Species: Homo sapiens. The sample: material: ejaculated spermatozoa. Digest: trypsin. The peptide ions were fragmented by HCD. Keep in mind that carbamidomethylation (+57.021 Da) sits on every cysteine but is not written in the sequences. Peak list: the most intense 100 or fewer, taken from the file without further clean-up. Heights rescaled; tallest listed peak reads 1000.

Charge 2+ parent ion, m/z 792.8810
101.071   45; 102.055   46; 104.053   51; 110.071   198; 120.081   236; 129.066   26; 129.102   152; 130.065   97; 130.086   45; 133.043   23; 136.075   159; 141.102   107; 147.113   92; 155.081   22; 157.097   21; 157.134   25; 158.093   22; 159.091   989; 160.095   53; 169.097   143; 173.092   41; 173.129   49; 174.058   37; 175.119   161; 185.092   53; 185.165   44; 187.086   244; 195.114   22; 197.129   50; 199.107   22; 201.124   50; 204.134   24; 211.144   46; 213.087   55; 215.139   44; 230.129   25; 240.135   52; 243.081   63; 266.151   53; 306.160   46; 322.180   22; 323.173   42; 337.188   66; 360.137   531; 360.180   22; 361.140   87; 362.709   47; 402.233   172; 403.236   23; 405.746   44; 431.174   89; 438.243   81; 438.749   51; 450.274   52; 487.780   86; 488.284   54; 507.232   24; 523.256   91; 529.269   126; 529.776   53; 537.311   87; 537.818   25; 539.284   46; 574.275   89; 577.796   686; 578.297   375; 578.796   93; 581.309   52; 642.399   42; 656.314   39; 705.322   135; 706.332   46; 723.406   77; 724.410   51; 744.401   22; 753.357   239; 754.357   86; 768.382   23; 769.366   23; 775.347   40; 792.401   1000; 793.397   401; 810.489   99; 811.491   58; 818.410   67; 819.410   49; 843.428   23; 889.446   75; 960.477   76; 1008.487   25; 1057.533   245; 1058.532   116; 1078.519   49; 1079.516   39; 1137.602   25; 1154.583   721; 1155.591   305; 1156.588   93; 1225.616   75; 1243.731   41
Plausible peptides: {"[+42.0106]-MWAPPAAIMGDGPTK": "99%"}
Modifications: acetylation on the N-terminus
Monoisotopic mass: 1583.7476 Da
Error: -0.1 ppm
Matched intensity: 54%
From protein: Actin-like protein 7A (ACTL7A, Q9Y615)
Location: 1-15
Species: Homo sapiens
Precursor neutral mass: 1583.747 Da
Order not fixed by the main ion series: M9-D11, G12-T14
Ion assignments: 147.113 y1; 402.233 y4; 705.322 y7; 818.410 y8; 889.446 y9; 960.477 y10; 1057.533 y11; 529.269 y11++; 1154.583 y12; 577.796 y12++; 1225.616 y13; 174.058 b1; 360.137 b2; 431.174 b3; 129.102 y1-H2O; 130.086 y1-NH3; 141.102 internal AP-CO; 155.081 internal GP; 169.097 internal AP; 195.114 internal PP; 199.107 internal PT; 240.135 internal PAA; 266.151 internal APP; 337.188 internal APPA; 581.309 internal PPAAIM; 104.053 imm M; 159.091 imm W; 160.095 imm W iso1; 361.140 b2 iso1; 403.236 y4 iso1; 578.297 y12++ iso1; 578.796 y12++ iso2; 706.332 y7 iso1; 819.410 y8 iso1; 1058.532 y11 iso1; 1155.591 y12 iso1; 1156.588 y12 iso2